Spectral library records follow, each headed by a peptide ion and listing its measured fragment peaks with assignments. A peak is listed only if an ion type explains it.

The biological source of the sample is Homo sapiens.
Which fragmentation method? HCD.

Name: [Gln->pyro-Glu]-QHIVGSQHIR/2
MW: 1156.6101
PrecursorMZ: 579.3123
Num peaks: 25
110.072 8 imm(H)
175.119 11 y1
221.103 24 a2
249.098 100 b2
288.203 5 y2
334.186 11 a3
362.181 45 b3
398.725 2 y7^2
408.236 2 y3-17
410.178 2 int. GSQH
425.260 5 y3
433.255 5 a4
461.250 6 b4
518.274 3 b5
553.318 2 y4
570.303 1 parent-18^2
622.336 2 y5-18
640.351 9 y5
679.363 2 y6-18
680.349 4 y6-17
697.372 66 y6
779.407 2 y7-17
796.441 45 y7
870.427 1 b8
909.527 17 y8
Probability: 99%

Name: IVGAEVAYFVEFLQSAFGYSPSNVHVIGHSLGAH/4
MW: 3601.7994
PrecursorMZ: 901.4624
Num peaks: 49
110.071 21 imm(H)
120.081 94 imm(F)
136.075 23 imm(Y)
156.077 54 y1
185.165 40 a2
213.159 23 b2
229.117 13 int. EV
233.164 12 int. FL-28
242.150 17 int. LQ
258.108 10 int. GAE
261.158 12 int. FL
270.180 11 b3
277.117 11 int. EF
284.134 20 y3
329.181 11 int. LQS
357.176 19 int. VGAE
376.186 17 int. FVE
397.219 13 y4
470.260 17 b5
484.250 24 y5
523.255 11 int. FVEF
569.330 20 b6
621.315 13 y6
640.370 18 b7
678.331 45 y7
704.364 19 y14-17^2
712.871 75 y14^2
747.383 13 y15-18^2
756.387 56 y15^2
791.414 43 y8
803.430 28 b8
837.918 32 y16^2
838.419 39 y16^2+i
866.430 95 y17^2
890.486 23 y9
930.959 14 y18-18^2
939.965 100 y18^2
950.495 36 b9
975.482 37 y19^2
1019.002 44 y20^2
1019.499 61 y20^2+i
1027.542 39 y10
1049.565 20 b10
1074.519 34 y21-17^2
1126.611 11 y11
1139.563 11 y22^2
1178.610 46 b11
1325.680 23 b12
1424.731 25 y14
Probability: 90%

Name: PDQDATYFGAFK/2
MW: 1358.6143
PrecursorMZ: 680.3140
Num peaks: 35
120.081 55 imm(F)
129.102 48 y1-18
130.086 32 y1-17
136.076 31 imm(Y)
147.113 41 y1
185.092 66 a2
205.097 8 int. FG
213.087 100 b2
216.097 32 int. DQ-28
244.093 66 int. DQ
276.133 18 int. FGA
276.170 18 y2-18
294.180 61 y2
311.138 7 int. YF
341.145 61 b3
359.119 17 int. DQD
365.218 20 y3
368.161 6 int. YFG
422.239 78 y4
438.161 17 b4-18
439.147 12 b4-17
456.172 53 b4
499.213 7 a5
510.181 6 b5-17
527.206 13 b5
565.268 8 y10-18^2
569.309 76 y5
732.370 66 y6
833.416 65 y7
904.455 68 y8
1019.484 73 y9
1129.536 6 y10-18
1130.511 38 y10-17
1147.542 23 y10
1262.564 43 y11
Probability: 99%

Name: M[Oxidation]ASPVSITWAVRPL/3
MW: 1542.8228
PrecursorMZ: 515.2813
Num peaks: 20
159.092 67 imm(W)
191.084 9 a2
215.137 5 int. IT
219.080 37 b2
229.153 22 y2
260.140 7 int. TW-28
266.147 6 int. SPV-18
284.160 21 int. SPV
288.133 7 int. TW
306.111 18 b3
327.213 8 int. AVR
362.708 20 y6-17^2
385.255 20 y3
484.324 64 y4
502.232 7 b5
555.360 100 y5
571.253 29 b6-18
589.263 15 b6
741.440 84 y6
842.490 39 y7
Probability: 99%

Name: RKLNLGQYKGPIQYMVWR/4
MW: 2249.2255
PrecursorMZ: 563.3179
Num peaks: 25
136.077 54 imm(Y)
155.082 9 int. GP
159.093 16 imm(W)
175.121 28 y1
304.700 15 b5-17^2
361.201 23 y2
419.248 17 b11^3
460.271 55 y3
487.284 9 b8^2
495.312 8 b4-17
512.336 9 b4
542.624 32 y13^3
551.329 9 b9^2
571.336 17 b10-17^2
579.846 17 b10^2
591.309 66 y4
684.918 29 b12^2
748.951 28 b13^2
754.375 100 y5
813.427 8 y13^2
813.921 9 y13^2+i
865.411 23 y6-17
882.442 24 y6
973.579 8 b8
1149.599 23 y9
Probability: 99%